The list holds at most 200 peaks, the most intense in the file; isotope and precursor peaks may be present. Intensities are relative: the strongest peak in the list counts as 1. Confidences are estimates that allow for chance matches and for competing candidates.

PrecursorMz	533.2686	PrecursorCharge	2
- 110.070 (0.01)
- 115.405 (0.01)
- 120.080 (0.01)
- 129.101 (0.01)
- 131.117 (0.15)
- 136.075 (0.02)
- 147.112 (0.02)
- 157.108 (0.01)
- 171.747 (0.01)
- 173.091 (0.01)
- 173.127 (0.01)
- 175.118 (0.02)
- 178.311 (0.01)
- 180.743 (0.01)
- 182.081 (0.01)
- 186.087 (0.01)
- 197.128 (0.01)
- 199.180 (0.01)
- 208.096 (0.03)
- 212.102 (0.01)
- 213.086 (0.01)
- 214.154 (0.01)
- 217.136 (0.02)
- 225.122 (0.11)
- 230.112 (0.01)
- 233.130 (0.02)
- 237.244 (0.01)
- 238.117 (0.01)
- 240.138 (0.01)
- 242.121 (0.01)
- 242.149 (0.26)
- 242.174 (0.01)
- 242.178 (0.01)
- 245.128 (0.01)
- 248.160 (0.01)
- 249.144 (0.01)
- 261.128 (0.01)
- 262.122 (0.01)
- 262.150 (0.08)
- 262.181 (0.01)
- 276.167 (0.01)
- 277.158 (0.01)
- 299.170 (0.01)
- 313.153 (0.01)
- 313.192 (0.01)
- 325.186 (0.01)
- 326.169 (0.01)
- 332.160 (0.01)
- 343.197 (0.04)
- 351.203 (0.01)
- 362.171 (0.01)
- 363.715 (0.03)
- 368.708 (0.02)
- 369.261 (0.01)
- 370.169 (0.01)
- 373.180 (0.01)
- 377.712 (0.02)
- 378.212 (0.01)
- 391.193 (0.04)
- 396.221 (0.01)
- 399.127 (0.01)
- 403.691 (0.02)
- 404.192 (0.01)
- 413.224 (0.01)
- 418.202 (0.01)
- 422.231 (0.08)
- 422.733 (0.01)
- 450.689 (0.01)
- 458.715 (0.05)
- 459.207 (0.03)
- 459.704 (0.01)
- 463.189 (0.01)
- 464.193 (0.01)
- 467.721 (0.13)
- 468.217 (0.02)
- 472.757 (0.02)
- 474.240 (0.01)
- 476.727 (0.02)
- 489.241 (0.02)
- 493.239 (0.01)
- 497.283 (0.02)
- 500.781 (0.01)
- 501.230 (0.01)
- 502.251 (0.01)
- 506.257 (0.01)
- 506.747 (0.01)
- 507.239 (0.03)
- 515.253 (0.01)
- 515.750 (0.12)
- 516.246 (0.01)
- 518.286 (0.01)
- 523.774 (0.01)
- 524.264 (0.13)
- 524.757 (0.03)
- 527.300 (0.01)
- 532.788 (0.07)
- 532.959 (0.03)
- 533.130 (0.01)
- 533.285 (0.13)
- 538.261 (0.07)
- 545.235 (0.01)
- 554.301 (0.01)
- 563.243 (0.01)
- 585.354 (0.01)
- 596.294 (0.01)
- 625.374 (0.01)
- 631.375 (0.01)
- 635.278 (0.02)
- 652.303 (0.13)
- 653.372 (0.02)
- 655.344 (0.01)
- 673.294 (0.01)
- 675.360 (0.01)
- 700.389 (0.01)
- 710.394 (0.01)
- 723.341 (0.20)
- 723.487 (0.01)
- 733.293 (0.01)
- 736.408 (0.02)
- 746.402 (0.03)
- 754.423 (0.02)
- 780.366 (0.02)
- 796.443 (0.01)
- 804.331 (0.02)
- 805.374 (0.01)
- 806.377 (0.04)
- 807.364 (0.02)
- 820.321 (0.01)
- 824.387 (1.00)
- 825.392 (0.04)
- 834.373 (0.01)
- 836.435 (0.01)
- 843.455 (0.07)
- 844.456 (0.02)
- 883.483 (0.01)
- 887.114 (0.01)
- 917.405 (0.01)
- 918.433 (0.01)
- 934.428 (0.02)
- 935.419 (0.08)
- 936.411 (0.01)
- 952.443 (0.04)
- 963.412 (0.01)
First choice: LQTANFESR [0.99]
Mods: none
Precursor error: -2.3 ppm
Cleavages seen: 8 of 8
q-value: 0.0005
Order not fixed by the main ion series: none
Fragment ions: 120.080 is F immonium, 157.108 is y1-H2O, 173.091 is int TA, 175.118 is y1, 186.087 is int AN, 212.102 is int QT-H2O, 214.154 is a2, 225.122 is b2-NH3, 230.112 is int QT, 242.149 is b2, 262.150 is y2, 325.186 is b3-H2O, 326.169 is b3-NH3, 343.197 is b3, 362.171 is y6^2+, 373.180 is y3-H2O, 391.193 is y3, 396.221 is b4-H2O, 403.691 is y7-H2O^2+, 404.192 is y7-H2O^2+ isotope, 467.721 is y8-H2O^2+, 468.217 is y8-NH3^2+, 476.727 is y8^2+, 524.264 is p-H2O^2+, 524.757 is p-NH3^2+, 538.261 is y4, 635.278 is y5-NH3, 652.303 is y5, 723.341 is y6, 806.377 is y7-H2O, 807.364 is y7-NH3, 824.387 is y7, 825.392 is y7 isotope, 934.428 is y8-H2O, 935.419 is y8-NH3, 952.443 is y8

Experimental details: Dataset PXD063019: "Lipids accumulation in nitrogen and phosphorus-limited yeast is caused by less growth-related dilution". Organisms in this study: Yarrowia lipolytica and Rhodotorula toruloides. Cleaved with trypsin. Fragmentation used: HCD.